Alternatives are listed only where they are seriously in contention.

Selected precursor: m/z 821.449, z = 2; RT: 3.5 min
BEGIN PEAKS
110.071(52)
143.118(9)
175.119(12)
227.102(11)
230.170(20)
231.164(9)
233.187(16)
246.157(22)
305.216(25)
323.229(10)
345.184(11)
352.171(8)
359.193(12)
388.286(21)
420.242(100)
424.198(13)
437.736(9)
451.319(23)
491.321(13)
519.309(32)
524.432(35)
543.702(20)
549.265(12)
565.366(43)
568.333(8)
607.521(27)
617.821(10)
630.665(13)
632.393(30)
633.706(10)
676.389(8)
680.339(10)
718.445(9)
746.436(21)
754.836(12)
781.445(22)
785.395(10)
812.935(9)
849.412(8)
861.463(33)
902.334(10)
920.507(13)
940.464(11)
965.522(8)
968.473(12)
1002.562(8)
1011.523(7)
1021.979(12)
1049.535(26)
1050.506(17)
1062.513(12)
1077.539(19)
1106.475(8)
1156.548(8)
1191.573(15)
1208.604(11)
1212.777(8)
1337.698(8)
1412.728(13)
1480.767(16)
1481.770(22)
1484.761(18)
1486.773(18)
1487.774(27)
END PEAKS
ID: [+304.2071]-DVLNDSENK[+304.2071] (confidence 99%)
Modifications: a TMTpro tag on the N-terminus and a TMTpro tag on K9
Chemical formula: C57[13C]14H118N14[15N]4O25
Monoisotopic mass: 1640.8867 Da
Bonds covered: 7 of 8
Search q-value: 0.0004
Organism: Homo sapiens
Neutral mass: 1640.883 Da
Fragment ions: [(451.319, "y(1)"), (565.366, "y(2)"), (420.242, "b(1)"), (519.309, "b(2)"), (632.393, "b(3)"), (746.436, "b(4)"), (861.463, "b(5)"), (1077.539, "b(7)"), (1191.573, "b(8)"), (676.389, "y(3)-H2O"), (718.445, "a(4)"), (812.935, "precursor-NH3^2"), (305.216, "whole tag")]

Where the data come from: This sample is of Homo sapiens origin. Peptides were produced with trypsin as the protease. Fragmentation: HCD; instrument: Orbitrap Astral.